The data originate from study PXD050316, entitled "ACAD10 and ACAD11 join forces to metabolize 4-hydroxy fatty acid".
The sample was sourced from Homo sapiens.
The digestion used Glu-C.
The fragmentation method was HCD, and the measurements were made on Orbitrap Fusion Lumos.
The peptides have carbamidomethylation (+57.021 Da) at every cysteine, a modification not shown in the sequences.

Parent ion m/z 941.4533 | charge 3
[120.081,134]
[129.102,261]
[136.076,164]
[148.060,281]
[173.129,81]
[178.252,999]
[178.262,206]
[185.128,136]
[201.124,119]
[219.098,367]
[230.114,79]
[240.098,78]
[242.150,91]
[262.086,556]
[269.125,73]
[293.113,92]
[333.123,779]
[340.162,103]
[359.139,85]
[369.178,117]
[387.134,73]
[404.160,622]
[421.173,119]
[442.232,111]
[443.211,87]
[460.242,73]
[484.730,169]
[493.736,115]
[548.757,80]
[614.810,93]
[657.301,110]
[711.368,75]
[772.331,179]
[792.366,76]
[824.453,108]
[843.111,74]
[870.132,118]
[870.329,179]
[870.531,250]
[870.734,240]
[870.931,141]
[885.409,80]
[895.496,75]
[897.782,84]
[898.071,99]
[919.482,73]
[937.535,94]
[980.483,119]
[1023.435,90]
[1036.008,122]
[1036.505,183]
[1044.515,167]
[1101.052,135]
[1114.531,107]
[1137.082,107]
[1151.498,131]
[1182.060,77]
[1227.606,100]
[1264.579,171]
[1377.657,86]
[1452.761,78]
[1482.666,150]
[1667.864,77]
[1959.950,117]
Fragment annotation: 333.123 b3; 404.160 b4; 262.086 b2; 219.098 y2; 148.060 y1; 1036.505 b19++ isotope; 772.331 b8; 136.076 imm Y; 1482.666 y12; 1036.008 b19++; 421.173 internal QYE; 369.178 internal PGVD; 442.232 y4-H2O; 657.301 b7; 1114.531 b11; 340.162 b4-CH4SO; 1227.606 b12; 443.211 y4-NH3; 885.409 b9; 1182.060 b21++; 460.242 y4; 269.125 b3-CH4SO; 387.134 b4-NH3
Putative IDs:
- M[Oxidation]NAAPGVDLTQLLNNMRSQYEQLAE	near certain
PTMs: oxidation on M1; Calculated mass: 2821.3375 Da; Error: +0.2 ppm; Matched intensity: 44%; Bond coverage: 13 of 24; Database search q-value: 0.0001; Protein: Keratin, type I cytoskeletal 10 (KRT10, P13645); Taxon: Homo sapiens